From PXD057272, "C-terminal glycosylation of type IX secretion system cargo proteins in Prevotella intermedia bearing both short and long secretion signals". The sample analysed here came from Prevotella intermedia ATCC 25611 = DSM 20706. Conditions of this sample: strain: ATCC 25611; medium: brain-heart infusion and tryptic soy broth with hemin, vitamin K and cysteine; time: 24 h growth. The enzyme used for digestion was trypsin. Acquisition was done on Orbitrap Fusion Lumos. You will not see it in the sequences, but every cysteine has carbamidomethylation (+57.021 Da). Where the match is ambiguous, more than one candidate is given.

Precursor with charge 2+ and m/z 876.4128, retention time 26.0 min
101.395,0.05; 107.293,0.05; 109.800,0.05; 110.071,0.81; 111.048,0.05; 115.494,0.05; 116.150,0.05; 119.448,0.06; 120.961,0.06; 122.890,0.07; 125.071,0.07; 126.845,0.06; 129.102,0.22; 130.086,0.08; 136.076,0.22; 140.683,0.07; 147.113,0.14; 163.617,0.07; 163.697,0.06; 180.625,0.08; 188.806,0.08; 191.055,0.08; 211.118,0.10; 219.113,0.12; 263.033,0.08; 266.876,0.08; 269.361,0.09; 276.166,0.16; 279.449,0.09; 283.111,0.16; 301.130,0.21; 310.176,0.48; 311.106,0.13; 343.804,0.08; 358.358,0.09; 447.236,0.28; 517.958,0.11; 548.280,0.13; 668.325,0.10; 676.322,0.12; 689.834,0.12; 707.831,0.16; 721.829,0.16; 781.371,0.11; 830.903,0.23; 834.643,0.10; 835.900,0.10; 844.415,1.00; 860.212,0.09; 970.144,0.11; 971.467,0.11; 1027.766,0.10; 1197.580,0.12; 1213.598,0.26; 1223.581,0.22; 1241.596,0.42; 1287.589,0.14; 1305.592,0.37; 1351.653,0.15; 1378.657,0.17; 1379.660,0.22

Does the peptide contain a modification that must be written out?
Yes (oxidation on M1).

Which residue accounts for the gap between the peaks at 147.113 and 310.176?
Difference 163.063, in line with tyrosine (Y) (residue mass 163.063).

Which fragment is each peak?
[(147.113, "y1 +K"), (310.176, "y2 +Y"), (447.236, "y3 +H"), (548.280, "y4 +T"), (971.467, "y7 +PYY"), (311.106, "b2 +M(+15.99)Y"), (781.371, "b6"), (1305.592, "b10"), (721.829, "b11 2+ +H"), (129.102, "y1-H2O"), (130.086, "y1-NH3"), (1241.596, "b10-CH4SO"), (1287.589, "b10-H2O"), (1378.657, "b11-CH4SO"), (283.111, "a2"), (844.415, "p-CH4SO 2+"), (110.071, "Imm-H"), (136.076, "Imm-Y"), (1379.660, "b11-CH4SO 13C")]

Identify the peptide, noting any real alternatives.
- M(+15.99)YSNLRPYYTHYK	0.99

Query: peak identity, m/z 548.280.
m/z: 548.280 | Ion: y4 | Description: the last 4 residues (THYK), charge 1+

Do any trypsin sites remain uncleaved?
No site was missed.